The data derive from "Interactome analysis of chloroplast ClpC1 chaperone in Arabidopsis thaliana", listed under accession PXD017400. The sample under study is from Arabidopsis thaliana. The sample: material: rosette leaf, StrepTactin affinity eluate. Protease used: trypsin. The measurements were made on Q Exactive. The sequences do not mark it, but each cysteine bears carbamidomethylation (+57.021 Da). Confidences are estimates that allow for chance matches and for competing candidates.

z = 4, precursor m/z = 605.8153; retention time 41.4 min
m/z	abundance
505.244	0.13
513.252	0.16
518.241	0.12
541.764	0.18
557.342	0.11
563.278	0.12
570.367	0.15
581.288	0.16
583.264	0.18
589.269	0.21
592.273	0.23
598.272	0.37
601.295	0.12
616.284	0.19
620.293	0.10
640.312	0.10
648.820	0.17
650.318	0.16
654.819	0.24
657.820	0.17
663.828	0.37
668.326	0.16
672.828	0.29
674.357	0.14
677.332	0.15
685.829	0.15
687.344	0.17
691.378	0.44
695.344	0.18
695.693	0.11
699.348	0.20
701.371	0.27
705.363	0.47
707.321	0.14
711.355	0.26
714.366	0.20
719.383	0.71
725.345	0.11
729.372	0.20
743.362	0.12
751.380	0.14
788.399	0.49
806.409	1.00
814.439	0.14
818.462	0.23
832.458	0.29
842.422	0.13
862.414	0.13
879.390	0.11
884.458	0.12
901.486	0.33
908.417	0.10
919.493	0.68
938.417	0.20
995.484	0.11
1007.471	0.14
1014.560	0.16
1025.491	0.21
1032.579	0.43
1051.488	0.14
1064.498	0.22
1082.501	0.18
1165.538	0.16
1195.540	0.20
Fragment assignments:
* 743.362 = y7
* 842.422 = y8 +V
* 751.380 = y14(2+)
* 705.363 = b6
* 806.409 = b7 +T
* 919.493 = b8 +L
* 1032.579 = b9 +L
* 581.288 = y5-H2O
* 668.326 = y6-H2O
* 725.345 = y7-H2O
* 1025.491 = y10-H2O
* 513.252 = y10-H2O(2+)
* 685.829 = y13-H2O(2+)
* 687.344 = b6-H2O
* 788.399 = b7-H2O
* 901.486 = b8-H2O
* 1014.560 = b9-H2O
* 505.244 = internal-DFKN
Possible identities:
* TVDFKNTLLIMTSNVGSSVIEK with an aluminium ion in place of three protons (+23.958 Da) (unlocalised) - 40%
* something else - 60%
Precursor neutral mass: 2419.232 Da